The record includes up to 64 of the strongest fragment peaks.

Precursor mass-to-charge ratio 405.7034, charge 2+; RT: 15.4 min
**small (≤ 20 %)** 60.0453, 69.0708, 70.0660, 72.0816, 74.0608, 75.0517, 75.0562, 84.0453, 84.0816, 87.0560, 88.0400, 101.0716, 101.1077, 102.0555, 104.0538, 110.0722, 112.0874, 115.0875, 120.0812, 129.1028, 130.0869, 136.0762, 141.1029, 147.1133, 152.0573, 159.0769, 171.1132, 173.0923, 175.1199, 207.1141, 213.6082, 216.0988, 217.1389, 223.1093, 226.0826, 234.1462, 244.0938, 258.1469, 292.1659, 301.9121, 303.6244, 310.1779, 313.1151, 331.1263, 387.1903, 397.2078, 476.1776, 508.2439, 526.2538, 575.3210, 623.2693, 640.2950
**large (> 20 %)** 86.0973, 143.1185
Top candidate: GINESYK (0.95)
PTMs: none
Molecular formula: C35H55N9O13
Theoretical neutral mass: 809.3919 Da
Intensity explained: 81%
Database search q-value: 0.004
Protein match: Palmitoyl-protein thioesterase 1 (PPT1, P50897)
Location: 210-216
Species: Homo sapiens
Order not shown by the fragments: G1-I2
What each peak is: {"imm. S": 60.0453, "imm. E-H2O": 84.0453, "imm. K-NH3": 84.0816, "imm. L/I": 86.0973, "imm. N": 87.0560, "imm. K": 101.1077, "imm. E": 102.0555, "y1-H2O": 129.1028, "y1-NH3": 130.0869, "imm. Y": 136.0762, "a2": 143.1185, "y1": 147.1133, "b2": 171.1132, "int(NE-CO)": 216.0988, "int(NE-H2O)": 226.0826, "int(NE)": 244.0938, "y2-H2O": 292.1659, "y2": 310.1779, "int(NES-H2O)": 313.1151, "int(NES)": 331.1263, "y3": 397.2078, "y4-H2O": 508.2439, "y4": 526.2538, "y5-NH3": 623.2693, "y5": 640.2950}

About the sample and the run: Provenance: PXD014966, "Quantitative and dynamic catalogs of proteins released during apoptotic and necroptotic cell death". In terms of species, the sample is from Homo sapiens. The sample: time: 1 h; method: label-free. Proteins were cut into peptides with trypsin. These are HCD spectra.